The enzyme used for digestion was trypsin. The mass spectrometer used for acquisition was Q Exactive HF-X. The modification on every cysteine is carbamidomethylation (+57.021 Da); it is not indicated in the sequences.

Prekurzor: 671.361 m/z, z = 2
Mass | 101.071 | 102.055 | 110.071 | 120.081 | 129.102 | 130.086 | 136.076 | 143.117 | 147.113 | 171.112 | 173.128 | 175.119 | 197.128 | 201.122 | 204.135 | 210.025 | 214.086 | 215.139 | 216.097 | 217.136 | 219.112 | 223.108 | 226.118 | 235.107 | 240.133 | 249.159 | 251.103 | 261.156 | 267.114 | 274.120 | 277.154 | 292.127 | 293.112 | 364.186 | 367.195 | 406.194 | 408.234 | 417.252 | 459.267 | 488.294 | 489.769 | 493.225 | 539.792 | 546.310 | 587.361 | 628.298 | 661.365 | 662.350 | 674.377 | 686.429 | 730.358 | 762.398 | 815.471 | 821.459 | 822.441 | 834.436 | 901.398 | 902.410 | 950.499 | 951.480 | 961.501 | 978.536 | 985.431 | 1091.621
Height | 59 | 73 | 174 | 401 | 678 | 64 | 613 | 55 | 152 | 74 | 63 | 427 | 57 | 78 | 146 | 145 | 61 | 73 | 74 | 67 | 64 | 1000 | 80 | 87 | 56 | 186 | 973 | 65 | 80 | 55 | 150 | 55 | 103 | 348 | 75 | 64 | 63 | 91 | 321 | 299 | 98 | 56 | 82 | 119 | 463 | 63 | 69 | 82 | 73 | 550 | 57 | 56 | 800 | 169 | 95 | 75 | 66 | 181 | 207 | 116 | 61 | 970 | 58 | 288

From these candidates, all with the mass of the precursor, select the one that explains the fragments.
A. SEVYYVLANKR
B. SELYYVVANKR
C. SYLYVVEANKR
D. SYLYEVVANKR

D, which is SYLYEVVANKR. For the b and y ions, the match counts are 3 for A, 6 for B, 11 for C and 13 for D.

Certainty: 99%
Ions assigned:
| m/z | ion |
|---|---|
| 102.055 | E immonium |
| 136.076 | Y immonium |
| 143.117 | internal VA-CO |
| 171.112 | internal VA |
| 175.119 | y1 |
| 223.108 | a2 |
| 249.159 | internal YL-CO |
| 251.103 | b2 |
| 277.154 | internal YL |
| 293.112 | internal YE |
| 364.186 | b3 |
| 406.194 | internal LYE |
| 408.234 | y7^2 |
| 417.252 | y3 |
| 488.294 | y4 |
| 489.769 | y8^2 |
| 546.310 | y9^2 |
| 587.361 | y5 |
| 662.350 | p-H2O^2 |
| 686.429 | y6 |
| 815.471 | y7 |
| 961.501 | y8-NH3 |
| 978.536 | y8 |
| 1091.621 | y9 |